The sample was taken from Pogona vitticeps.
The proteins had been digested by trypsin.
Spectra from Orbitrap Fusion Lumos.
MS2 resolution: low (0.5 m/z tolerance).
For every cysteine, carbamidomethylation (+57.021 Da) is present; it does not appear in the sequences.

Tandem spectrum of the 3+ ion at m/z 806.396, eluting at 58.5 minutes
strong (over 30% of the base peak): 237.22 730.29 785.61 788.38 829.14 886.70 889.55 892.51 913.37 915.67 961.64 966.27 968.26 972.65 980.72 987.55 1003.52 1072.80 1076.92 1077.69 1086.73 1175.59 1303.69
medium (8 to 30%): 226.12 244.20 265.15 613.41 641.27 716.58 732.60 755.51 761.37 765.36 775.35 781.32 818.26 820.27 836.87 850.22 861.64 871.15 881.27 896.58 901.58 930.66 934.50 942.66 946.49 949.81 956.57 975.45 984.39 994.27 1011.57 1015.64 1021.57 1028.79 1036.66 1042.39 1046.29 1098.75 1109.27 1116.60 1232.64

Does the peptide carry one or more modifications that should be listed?
No, none to report.

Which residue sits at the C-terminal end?
Arginine [R].

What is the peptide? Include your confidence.
1. TYFAYDPQKQCTEGDIVLLR (99%)

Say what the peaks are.
237.22: a2, 265.15: b2, 613.41: y5, 716.58: y12++, 761.37: b6, 785.61: y7, 829.14: y14++, 886.70: y15++, 896.58: y8-H2O, 968.26: y16++, 1003.52: y17++, 1015.64: y9, 1076.92: y18++, 1175.59: y10, 1303.69: y11

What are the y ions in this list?
y5, y7, y9, y10, y11, y12, y14, y15, y16, y17 and y18.

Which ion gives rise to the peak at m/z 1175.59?
m/z 1175.59 is due to y10, that is, the last 10 residues (CTEGDIVLLR), charge 1+.

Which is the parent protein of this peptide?
Small ribosomal subunit protein uS17m (MRPS17, A0A6J0UJW1), residues 49 to 68.

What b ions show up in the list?
b2 and b6.